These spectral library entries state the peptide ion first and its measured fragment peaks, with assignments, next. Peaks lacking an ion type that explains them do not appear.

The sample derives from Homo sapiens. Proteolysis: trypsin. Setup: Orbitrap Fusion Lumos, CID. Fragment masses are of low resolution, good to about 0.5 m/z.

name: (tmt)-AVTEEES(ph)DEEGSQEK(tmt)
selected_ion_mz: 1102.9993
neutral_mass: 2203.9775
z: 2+
MZ: [376.21,400.25,630.33,720.31,759.28,777.32,854.61,888.40,889.20,906.38,957.30,1035.23,1036.09,1072.42,1094.08,1150.51,1170.38,1219.49,1330.60,1387.63,1428.58,1707.70,1731.60]
int: [366,357,385,338,458,843,999,427,295,278,495,984,384,915,418,396,352,512,633,263,552,673,290]
annotation: ["y1","b2","b4","y4","b5","y5","y13-H3PO4++","b6","b6 isotope","y6","b7-H3PO4","y7","y7 isotope","b8-H3PO4","precursor-H2O++","y8","b8","y9-H3PO4","b10-H3PO4","b11-H3PO4","b10","y13-H3PO4","b14-H3PO4"]
Posterior probability: 99%

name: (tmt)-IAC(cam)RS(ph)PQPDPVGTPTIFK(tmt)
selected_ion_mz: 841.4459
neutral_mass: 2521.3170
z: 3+
MZ: [376.05,400.24,512.99,523.29,561.64,574.34,618.98,658.76,667.95,765.76,799.25,800.32,834.40,992.63,1000.56,1170.55,1171.57,1188.53,1189.69,1400.71,1401.72]
int: [56,60,43,45,181,114,443,39,999,112,125,48,113,157,40,131,50,370,172,37,37]
annotation: ["y1","b5-H3PO4++","b7-H3PO4++","y2","b7++ or b8-H3PO4++","b3","b9-H3PO4++","b9-H2O++","b9++","b11++","b5-H3PO4","b5-H3PO4 isotope","y5","y7","b16++","y9-H2O","y9-H2O isotope","y9","y9 isotope","y11","y11 isotope"]
Posterior probability: 99%